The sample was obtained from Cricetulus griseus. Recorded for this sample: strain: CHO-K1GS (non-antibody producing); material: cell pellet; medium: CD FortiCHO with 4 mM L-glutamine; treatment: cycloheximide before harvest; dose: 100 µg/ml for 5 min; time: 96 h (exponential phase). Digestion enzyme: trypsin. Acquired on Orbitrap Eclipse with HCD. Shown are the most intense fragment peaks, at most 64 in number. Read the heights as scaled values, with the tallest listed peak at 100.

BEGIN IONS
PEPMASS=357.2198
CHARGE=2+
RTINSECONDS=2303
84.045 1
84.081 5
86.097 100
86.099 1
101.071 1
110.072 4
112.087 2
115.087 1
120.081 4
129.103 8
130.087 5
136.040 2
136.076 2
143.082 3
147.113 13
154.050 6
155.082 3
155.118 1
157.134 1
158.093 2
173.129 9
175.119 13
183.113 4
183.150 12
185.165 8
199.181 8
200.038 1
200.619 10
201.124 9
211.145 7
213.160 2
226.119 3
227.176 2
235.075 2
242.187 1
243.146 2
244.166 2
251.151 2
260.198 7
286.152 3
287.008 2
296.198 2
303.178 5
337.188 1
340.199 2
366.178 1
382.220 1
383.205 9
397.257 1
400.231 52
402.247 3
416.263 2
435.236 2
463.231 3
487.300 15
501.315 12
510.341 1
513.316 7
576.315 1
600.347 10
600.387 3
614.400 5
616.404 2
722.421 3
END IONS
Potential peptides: {"LSIPGAR": "99%"}
Mods: none
Calculated mass: 712.4232 Da
Precursor mass error: +2.6 ppm
Intensity explained: 63%
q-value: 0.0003
Neutral mass: 712.425 Da
Residues whose order the peaks leave open: G5-A6
Peaks accounted for: 175.12 -> y(1); 303.18 -> y(3); 400.23 -> y(4); 200.62 -> y(4)++; 513.32 -> y(5); 600.35 -> y(6); 201.12 -> b(2); 158.09 -> y(1)-NH3; 286.15 -> y(3)-NH3; 382.22 -> y(4)-H2O; 383.21 -> y(4)-NH3; 183.11 -> b(2)-H2O; 296.20 -> b(3)-H2O; 173.13 -> a(2); 155.08 -> internal-PG; 183.15 -> internal-IP-CO; 211.15 -> internal-IP; 226.12 -> internal-PGA; 86.10 -> Imm-L/I; 112.09 -> Imm-R-NH3